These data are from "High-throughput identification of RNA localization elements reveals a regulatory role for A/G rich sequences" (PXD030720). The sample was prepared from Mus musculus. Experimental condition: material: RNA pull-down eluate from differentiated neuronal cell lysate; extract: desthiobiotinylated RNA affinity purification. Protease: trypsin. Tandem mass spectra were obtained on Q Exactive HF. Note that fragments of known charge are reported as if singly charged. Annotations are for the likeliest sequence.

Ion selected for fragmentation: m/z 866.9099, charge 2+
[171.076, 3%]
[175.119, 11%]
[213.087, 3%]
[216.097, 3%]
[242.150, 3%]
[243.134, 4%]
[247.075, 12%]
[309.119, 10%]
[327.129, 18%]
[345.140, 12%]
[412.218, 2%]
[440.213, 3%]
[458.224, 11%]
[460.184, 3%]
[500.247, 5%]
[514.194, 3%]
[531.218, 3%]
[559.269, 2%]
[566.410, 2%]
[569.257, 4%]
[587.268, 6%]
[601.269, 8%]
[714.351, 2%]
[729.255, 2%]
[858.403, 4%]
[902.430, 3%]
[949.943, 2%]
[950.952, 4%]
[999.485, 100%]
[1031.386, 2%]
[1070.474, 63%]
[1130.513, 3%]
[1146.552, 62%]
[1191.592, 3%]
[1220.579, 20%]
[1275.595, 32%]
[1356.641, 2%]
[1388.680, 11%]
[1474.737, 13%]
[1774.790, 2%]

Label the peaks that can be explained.
175.119 y1 +R; 601.269 y5; 714.351 y6 +L; 902.430 y8 +TS; 999.485 y9 +P; 500.247 y9++; 1146.552 y10 +F; 1275.595 y11 +E; 1388.680 y12 +L; 345.140 b3 +ESQ; 458.224 b4 +L; 587.268 b5 +E; 327.129 b3-H2O; 440.213 b4-H2O; 569.257 b5-H2O; 559.269 a5; 858.403 prec-NH3++; 216.097 SQ internal; 242.150 QL internal; 243.134 LE internal

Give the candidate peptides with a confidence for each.
ESQLEFPTSLSSHDR (0.99)

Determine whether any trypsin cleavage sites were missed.
No, none.